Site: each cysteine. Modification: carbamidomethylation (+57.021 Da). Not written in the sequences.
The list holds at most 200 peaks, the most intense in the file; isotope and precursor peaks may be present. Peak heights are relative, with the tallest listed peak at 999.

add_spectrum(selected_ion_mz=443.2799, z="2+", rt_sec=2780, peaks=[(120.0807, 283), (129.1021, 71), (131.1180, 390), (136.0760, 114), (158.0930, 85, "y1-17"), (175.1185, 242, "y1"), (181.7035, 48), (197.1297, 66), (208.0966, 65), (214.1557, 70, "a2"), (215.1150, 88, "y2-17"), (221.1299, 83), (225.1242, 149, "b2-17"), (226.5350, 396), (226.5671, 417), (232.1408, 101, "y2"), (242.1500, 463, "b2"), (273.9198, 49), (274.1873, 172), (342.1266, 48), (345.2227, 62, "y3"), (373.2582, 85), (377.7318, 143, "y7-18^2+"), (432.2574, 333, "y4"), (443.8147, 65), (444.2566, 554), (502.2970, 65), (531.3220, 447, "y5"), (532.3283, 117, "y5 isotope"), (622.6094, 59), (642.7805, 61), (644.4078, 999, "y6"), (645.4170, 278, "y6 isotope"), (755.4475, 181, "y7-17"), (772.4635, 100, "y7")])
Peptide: IQIVSIGR
Assignment confidence: near certain
Could also be: none
Molecular formula: C39H72N12O11
Calculated monoisotopic mass: 884.5444 Da
Intensity explained: 56%
Cleavages seen: 7 of 7

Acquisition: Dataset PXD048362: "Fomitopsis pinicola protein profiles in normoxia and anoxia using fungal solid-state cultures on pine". organism=Fomitopsis pinicola. The peptides come from proteins digested with trypsin. Spectra were acquired on Orbitrap Exploris 480.